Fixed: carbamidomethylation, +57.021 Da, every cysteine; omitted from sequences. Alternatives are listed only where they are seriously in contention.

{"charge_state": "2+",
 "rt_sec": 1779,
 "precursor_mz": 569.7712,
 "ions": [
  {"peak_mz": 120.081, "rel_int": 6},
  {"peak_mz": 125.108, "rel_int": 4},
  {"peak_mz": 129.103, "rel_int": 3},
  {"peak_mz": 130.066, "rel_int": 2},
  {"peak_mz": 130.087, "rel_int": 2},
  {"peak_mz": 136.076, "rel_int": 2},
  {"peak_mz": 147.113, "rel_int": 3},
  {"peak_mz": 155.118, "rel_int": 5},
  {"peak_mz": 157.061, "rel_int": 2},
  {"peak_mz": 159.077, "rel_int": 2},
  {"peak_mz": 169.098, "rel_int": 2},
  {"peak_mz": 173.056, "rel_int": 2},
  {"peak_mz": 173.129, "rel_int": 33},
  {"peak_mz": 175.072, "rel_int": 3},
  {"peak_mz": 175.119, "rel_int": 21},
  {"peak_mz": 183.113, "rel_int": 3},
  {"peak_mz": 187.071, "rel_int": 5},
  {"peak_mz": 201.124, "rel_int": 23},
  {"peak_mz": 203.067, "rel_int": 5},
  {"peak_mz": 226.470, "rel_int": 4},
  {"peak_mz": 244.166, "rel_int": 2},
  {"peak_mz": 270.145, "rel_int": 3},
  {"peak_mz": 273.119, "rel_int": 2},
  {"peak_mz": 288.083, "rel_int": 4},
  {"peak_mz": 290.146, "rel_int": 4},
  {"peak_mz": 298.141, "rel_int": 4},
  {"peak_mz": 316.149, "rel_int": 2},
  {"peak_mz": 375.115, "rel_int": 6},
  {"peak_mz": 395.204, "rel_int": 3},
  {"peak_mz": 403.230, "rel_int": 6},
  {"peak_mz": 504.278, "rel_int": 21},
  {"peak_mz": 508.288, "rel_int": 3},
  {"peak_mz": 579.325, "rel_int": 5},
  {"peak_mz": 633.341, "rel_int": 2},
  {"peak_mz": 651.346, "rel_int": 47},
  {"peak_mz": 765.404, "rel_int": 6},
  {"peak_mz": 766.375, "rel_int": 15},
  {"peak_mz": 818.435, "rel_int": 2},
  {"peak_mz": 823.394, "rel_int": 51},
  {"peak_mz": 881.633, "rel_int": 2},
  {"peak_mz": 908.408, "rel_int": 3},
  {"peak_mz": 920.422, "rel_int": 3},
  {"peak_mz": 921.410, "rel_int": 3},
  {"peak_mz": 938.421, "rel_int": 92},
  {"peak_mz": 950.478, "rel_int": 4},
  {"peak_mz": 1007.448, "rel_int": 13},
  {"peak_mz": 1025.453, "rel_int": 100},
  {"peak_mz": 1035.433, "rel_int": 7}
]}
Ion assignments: 175.12 y(1) +R; 290.15 y(2) +D; 403.23 y(3) +L; 504.28 y(4) +T; 651.35 y(5) +F; 766.38 y(6) +D; 823.39 y(7) +G; 938.42 y(8) +D; 1025.45 y(9) +S; 201.12 b(2) +LS; 316.15 b(3) +D; 273.12 y(2)-NH3; 633.34 y(5)-H2O; 1007.45 y(9)-H2O; 183.11 b(2)-H2O; 298.14 b(3)-H2O; 173.13 a(2); 173.06 int. DG; 175.07 int. SD-CO; 203.07 int. SD; 288.08 int. DGD; 375.12 int. SDGD; 120.08 immonium F
Candidate: LSDGDFTLDR
Estimated confidence: very high
PTMs: none; Monoisotopic mass: 1137.5302 Da; Mass error: -2.1 ppm; Share of listed intensity explained: 85%; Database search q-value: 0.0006; Neutral mass: 1137.528 Da

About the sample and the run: Proteins were subjected to digestion with trypsin. Fragmentation was carried out by HCD, with orbitrap as the instrument.